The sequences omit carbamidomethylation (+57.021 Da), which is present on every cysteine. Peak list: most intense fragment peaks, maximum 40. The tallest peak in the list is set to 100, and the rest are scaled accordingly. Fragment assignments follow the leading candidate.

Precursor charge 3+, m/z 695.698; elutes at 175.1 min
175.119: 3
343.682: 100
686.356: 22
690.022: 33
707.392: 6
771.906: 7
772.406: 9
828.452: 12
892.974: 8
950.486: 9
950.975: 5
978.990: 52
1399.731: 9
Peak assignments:
- y5++, 343.682
- y17++, 978.990
- p-NH3+++, 690.022
- y5, 686.356
- y14++, 828.452
- y16++, 950.486
- y13++ isotope, 772.406
- b13, 1399.731
- y15++, 892.974
- y13++, 771.906
- y12++, 707.392
- y1, 175.119
Likeliest peptide: KGDELETVILSVDPERER (very likely)
Mods: none | Molecular formula: C88H149N25O33 | Matched intensity: 98% | Backbone bonds with an ion: 8 of 17 | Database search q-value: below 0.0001 | From protein: 30S ribosomal protein S1 (rpsA, Q88M03) | Residues: 429-446 | Precursor neutral mass: 2084.072 Da

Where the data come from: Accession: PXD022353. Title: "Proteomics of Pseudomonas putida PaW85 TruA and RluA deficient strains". Species of origin: Pseudomonas putida KT2440. Conditions of this sample: strain: PaW85 (KT2440 isogenic); material: whole cells; genotype: rluA deletion; medium: M9 glucose + casamino acids; time: mid-log phase. The protease here was trypsin. The spectra were recorded on LTQ Orbitrap XL.